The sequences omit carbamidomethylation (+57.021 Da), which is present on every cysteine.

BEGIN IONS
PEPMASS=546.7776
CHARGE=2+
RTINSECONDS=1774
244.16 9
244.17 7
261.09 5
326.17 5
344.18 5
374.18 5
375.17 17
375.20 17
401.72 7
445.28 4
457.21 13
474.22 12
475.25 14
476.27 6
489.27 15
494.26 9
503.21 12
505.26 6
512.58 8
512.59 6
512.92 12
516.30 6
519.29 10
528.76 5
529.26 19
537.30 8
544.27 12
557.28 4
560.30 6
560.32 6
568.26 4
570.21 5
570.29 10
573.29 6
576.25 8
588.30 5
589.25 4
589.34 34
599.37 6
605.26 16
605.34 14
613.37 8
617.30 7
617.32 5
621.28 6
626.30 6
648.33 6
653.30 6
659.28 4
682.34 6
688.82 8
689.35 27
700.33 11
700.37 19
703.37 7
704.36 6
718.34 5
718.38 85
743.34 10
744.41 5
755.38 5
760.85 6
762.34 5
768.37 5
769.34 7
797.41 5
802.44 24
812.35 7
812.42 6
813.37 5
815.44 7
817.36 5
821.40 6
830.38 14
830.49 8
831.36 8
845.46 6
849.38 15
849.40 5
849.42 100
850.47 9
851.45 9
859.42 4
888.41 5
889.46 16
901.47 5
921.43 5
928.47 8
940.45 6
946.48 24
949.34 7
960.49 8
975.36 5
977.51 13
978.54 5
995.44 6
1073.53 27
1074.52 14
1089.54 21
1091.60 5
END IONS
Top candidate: DKMELTMPK
Estimated confidence: near certain
Could also be: none in contention
Modifications: none; Elemental formula: C46H81N11O15S2; Calculated monoisotopic mass: 1091.5355 Da; Precursor error: +4.7 ppm; Bond coverage: 7 of 8; From protein: PorV/PorQ family protein (D1631_04900, A0A3M7LFF3); Residues: 227-235; Taxon: Chryseobacterium nematophagum; Measured neutral mass: 1091.541 Da
Assignments:
244.17	y2
326.17	int ELT-18
344.18	int ELT
375.17	b3
375.20	y3
489.27	y8^2+
589.34	y5
617.30	b5
700.33	b6-18
700.37	y6-18
718.34	b6
718.38	y6
831.36	b7-18
849.38	b7
849.42	y7
960.49	y8-17
977.51	y8

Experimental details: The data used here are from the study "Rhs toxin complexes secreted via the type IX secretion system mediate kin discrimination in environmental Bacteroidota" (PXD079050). Taxon: Chryseobacterium nematophagum. Sample details: material: culture supernatant (secreted proteins); time: overnight culture; extract: TCA precipitation. The peptides come from proteins digested with trypsin. Spectra were acquired on timsTOF HT.